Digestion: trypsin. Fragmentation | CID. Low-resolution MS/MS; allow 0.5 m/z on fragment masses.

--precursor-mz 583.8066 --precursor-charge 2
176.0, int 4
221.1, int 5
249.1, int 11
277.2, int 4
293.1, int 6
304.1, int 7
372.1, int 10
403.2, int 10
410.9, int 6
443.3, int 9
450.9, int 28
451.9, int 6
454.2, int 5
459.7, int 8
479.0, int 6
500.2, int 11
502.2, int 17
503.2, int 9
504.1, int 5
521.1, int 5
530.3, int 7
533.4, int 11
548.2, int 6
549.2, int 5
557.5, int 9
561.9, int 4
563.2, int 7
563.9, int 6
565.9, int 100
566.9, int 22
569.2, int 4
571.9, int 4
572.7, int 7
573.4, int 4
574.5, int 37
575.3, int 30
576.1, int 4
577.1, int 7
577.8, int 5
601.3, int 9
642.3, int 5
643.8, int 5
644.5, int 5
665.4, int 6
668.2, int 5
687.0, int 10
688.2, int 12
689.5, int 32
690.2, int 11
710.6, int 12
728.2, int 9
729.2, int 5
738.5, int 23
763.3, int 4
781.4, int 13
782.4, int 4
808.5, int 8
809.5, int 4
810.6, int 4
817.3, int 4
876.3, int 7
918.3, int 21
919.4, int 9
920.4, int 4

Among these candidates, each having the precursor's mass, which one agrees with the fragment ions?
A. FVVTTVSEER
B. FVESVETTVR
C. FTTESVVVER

FTTESVVVER, labeled C.

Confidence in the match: almost certain, 99%
Marked peaks: y2 (304.1), y3 (403.2), y4 (502.2), y5 (601.3), y6 (688.2), y7 (817.3), y8 (918.3), y8++ (459.7), b2 (249.1), b5 (565.9), b6 (665.4), b5-H2O (548.2), a2 (221.1), p-H2O++ (574.5), b5 isotope (566.9), y8 isotope (919.4)